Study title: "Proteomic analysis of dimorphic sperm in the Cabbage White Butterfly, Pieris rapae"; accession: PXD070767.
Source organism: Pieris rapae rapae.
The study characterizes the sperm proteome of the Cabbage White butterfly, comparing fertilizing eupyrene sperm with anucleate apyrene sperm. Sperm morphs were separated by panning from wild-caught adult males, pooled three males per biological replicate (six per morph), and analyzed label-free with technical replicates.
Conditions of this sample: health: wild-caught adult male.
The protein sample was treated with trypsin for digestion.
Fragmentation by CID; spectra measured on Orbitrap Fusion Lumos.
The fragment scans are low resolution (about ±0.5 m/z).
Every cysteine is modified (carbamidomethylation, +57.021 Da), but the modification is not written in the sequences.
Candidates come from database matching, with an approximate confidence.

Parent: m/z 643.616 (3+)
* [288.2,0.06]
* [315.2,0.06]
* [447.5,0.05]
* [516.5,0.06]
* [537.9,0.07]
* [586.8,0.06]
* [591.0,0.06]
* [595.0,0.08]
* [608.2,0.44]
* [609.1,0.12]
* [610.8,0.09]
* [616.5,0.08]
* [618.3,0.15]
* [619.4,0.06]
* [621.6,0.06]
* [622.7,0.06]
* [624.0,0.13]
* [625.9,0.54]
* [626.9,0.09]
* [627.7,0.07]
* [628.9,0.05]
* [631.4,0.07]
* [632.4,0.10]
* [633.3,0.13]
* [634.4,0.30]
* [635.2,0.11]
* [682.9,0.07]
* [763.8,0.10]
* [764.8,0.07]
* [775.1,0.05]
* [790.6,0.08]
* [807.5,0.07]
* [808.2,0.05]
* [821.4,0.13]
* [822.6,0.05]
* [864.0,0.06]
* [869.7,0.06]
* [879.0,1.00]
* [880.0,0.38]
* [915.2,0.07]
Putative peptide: TADDYM(ox)DMEGVVRDPAK
Confidence: 60%
Other possibilities: TADDYMDM(ox)EGVVRDPAK 30%
Too few site-determining ions to place the modification firmly.
Assignments, assuming the first:
* [288.2,0.06] (b3)
* [315.2,0.06] (y3)
* [447.5,0.05] (none)
* [516.5,0.06] (none)
* [537.9,0.07] (none)
* [586.8,0.06] (none)
* [591.0,0.06] (none)
* [595.0,0.08] (none)
* [608.2,0.44] (none)
* [609.1,0.12] (none)
* [610.8,0.09] (none)
* [616.5,0.08] (none)
* [618.3,0.15] (none)
* [619.4,0.06] (none)
* [621.6,0.06] (none)
* [622.7,0.06] (none)
* [624.0,0.13] (none)
* [625.9,0.54] (none)
* [626.9,0.09] (none)
* [627.7,0.07] (none)
* [628.9,0.05] (none)
* [631.4,0.07] (none)
* [632.4,0.10] (none)
* [633.3,0.13] (none)
* [634.4,0.30] (none)
* [635.2,0.11] (none)
* [682.9,0.07] (none)
* [763.8,0.10] (y13(2+))
* [764.8,0.07] (none)
* [775.1,0.05] (none)
* [790.6,0.08] (none)
* [807.5,0.07] (none)
* [808.2,0.05] (none)
* [821.4,0.13] (y14(2+))
* [822.6,0.05] (none)
* [864.0,0.06] (none)
* [869.7,0.06] (none)
* [879.0,1.00] (y15(2+))
* [880.0,0.38] (none)
* [915.2,0.07] (none)